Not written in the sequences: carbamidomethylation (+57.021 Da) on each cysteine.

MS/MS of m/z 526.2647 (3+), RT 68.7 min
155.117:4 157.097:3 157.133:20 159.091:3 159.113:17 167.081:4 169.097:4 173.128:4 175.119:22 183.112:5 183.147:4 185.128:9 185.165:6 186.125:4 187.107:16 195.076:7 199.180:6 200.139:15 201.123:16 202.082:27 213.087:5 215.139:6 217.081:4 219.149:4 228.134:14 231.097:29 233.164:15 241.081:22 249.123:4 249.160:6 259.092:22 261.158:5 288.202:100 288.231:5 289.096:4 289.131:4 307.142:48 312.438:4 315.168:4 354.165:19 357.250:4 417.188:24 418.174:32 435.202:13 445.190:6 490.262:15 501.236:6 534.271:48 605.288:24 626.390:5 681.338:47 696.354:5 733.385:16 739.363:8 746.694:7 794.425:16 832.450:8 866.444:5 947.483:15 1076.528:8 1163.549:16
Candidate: VSNLSEDVKDSDLR
ID confidence: confident, 99%
Mods: none
Monoisotopic mass: 1575.7740 Da
Intensity explained: 33%
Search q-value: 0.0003
Precursor neutral mass: 1575.772 Da
Ions assigned: 175.12 is y1, 288.20 is y2, 490.26 is y4, 605.29 is y5, 733.39 is y6, 832.45 is y7, 947.48 is y8, 1076.53 is y9, 1163.55 is y10, 739.36 is y13++, 187.11 is b2, 169.10 is b2-H2O, 159.11 is a2, 315.17 is internal SNL, 445.19 is internal LSED

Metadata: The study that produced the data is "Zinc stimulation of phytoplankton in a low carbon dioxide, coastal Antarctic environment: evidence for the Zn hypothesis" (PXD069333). The peptides come from proteins digested with trypsin. The measurements were made on Orbitrap Fusion.